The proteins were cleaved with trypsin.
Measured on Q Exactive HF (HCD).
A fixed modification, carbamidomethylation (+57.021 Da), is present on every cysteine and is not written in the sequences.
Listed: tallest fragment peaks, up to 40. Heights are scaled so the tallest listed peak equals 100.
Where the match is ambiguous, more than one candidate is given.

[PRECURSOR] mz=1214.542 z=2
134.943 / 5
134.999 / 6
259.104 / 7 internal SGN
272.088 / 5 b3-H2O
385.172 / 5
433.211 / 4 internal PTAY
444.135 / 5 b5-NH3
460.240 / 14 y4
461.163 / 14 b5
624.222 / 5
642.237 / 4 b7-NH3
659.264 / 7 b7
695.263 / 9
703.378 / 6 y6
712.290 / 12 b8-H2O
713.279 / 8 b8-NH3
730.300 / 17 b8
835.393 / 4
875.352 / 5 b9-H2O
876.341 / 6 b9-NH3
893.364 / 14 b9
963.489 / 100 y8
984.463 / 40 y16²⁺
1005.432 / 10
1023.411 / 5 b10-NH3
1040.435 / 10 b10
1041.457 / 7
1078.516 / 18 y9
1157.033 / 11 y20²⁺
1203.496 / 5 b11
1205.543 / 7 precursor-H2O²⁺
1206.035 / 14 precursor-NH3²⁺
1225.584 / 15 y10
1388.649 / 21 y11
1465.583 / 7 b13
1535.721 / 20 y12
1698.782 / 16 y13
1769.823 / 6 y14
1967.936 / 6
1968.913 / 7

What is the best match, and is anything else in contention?
DSSGNPTAYFYFDPYSRPSEK - 0.99

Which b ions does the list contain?
b5, b7, b8, b9, b10, b11 and b13.